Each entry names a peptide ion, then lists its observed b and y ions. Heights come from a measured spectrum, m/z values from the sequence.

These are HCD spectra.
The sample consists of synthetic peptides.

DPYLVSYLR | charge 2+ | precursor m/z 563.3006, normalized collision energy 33
175.119[170] y1+
213.087[320] b2+
288.203[29] y2+
376.150[475] b3+
451.266[62] y3+
489.234[118] b4+
505.787[30] y8++
538.298[503] y4+
588.303[23] b5+
637.367[1000] y5+
750.451[751] y6+
913.514[484] y7+

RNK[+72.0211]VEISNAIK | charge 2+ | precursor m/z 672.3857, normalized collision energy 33
147.113[529] y1+
260.197[245] y2+
331.234[84] y3+
350.193[131] b5++
406.735[94] b6++
445.277[54] y4+
450.251[75] b7++
471.267[36] b3+
507.272[23] b8++
532.309[70] y5+
542.791[425] b9++
570.336[145] b4+
645.393[34] y6+
699.378[507] b5+
812.462[272] b6+
899.495[220] b7+
1013.537[427] b8+
1073.620[20] y9+
1084.575[1000] b9+
1197.659[362] b10+

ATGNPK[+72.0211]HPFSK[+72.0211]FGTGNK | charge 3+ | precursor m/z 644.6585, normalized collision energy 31
131.081[47] y2++
147.113[89] y1+
173.092[307] b2+
261.156[211] y2+
312.161[1000] y6++
318.177[57] y3+
344.156[86] b4+
412.219[19] y7++
438.222[17] b8++
441.209[13] b5+
455.735[15] y8++
476.246[85] y5+
529.269[11] y9++
577.796[46] y10++
623.315[86] y6+
746.383[53] y12++
794.910[225] y13++
823.431[38] y7+
836.410[37] b15++
851.931[20] y14++
875.437[3] b8+
880.442[84] y15++
910.463[68] y8+
930.966[32] y16++
1022.505[13] b9+
1057.531[17] y9+
1154.584[277] y10+
1291.643[5] y11+
1491.759[6] y12+

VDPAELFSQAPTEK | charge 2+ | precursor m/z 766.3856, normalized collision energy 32
147.113[595] y1+
215.103[131] b2+
276.155[160] y2+
312.155[373] b3+
377.203[83] y3+
383.193[97] b4+
474.256[1000] y4+
512.235[212] b5+
545.293[451] y5+
625.319[295] b6+
659.338[730] y12++
673.352[174] y6+
760.384[748] y7+
859.420[124] b8+
907.452[874] y8+
1020.536[337] y9+
1149.579[502] y10+
1220.616[184] y11+
1317.668[35] y12+

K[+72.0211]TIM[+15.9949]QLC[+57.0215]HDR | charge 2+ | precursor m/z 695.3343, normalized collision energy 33
175.119[839] y1+
290.146[521] y2+
302.171[1000] b2+
415.255[607] b3+
427.205[670] y3+
562.291[161] b4+
690.349[125] b5+
1189.545[164] y9+

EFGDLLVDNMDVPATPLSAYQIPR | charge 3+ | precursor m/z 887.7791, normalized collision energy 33
175.119[86] y1+
272.172[166] y2+
277.118[17] b2+
334.140[10] b3+
385.256[55] y3+
449.167[48] b4+
513.314[62] y4+
522.795[125] y9++
562.251[66] b5+
573.319[37] y10++
657.364[13] y12++
675.335[116] b6+
676.378[149] y5+
747.415[174] y6+
774.403[75] b7+
834.447[471] y7+
889.430[16] b8+
944.467[18] y17++
947.531[178] y8+
1003.473[23] b9+
1044.584[1000] y9+
1134.514[27] b10+
1145.631[128] y10+
1216.668[178] y11+
1249.541[84] b11+
1313.721[468] y12+
1348.609[52] b12+
1412.790[12] y13+

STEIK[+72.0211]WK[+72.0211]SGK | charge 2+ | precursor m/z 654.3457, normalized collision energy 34
147.113[343] y1+
189.087[248] b2+
204.134[191] y2+
291.166[556] y3+
318.130[376] b3+
431.214[48] b4+
439.243[86] y6++
491.282[615] y4+
677.362[1000] y5+
877.478[977] y6+
990.562[493] y7+
1119.604[321] y8+